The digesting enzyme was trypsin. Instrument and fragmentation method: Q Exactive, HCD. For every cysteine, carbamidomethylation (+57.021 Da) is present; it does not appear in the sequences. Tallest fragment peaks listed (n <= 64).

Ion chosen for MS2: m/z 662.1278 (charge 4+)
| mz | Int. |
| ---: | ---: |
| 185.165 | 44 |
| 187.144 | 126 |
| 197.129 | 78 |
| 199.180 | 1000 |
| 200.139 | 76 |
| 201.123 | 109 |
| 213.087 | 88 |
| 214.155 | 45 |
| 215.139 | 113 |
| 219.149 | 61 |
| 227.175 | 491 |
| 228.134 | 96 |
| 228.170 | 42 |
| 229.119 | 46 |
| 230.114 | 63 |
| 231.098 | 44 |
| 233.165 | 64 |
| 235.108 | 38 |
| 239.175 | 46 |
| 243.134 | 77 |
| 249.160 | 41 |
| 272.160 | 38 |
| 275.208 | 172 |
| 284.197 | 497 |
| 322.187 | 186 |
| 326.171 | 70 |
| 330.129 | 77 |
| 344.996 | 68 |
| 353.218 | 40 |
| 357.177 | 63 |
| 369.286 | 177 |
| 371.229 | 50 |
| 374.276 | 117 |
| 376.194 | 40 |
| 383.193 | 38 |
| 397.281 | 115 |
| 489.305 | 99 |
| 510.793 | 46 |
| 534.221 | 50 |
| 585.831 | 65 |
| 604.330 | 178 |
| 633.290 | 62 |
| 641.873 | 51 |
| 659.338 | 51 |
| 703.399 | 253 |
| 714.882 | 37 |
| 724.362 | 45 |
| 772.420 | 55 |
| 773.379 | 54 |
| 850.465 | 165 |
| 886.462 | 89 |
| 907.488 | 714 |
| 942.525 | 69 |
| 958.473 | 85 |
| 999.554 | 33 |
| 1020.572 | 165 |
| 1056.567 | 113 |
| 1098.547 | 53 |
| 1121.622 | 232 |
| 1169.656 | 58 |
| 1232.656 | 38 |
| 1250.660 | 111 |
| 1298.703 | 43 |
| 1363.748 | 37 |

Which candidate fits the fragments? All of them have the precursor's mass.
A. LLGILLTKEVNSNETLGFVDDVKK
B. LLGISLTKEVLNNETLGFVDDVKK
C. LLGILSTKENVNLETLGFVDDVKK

Option C, LLGILSTKENVNLETLGFVDDVKK.

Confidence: near certain, 99%
Peak assignments: 187.144 is internal TL-CO; 197.129 is internal TL-H2O; 199.180 is a2; 200.139 is internal NL-CO; 201.123 is internal LS; 213.087 is internal ET-H2O; 215.139 is internal TL; 227.175 is b2; 228.134 is internal NL; 228.170 is internal VK; 231.098 is internal ET; 243.134 is internal LE; 272.160 is internal TLG; 275.208 is y2; 284.197 is b3; 330.129 is internal VDD; 357.177 is internal NLE; 369.286 is a4; 371.229 is internal GILS; 374.276 is y3; 397.281 is b4; 489.305 is y4; 510.793 is y9 2+; 604.330 is y5; 641.873 is b12 2+; 703.399 is y6; 850.465 is y7; 907.488 is y8; 1020.572 is y9; 1121.622 is y10; 1232.656 is y11-H2O; 1250.660 is y11; 1363.748 is y12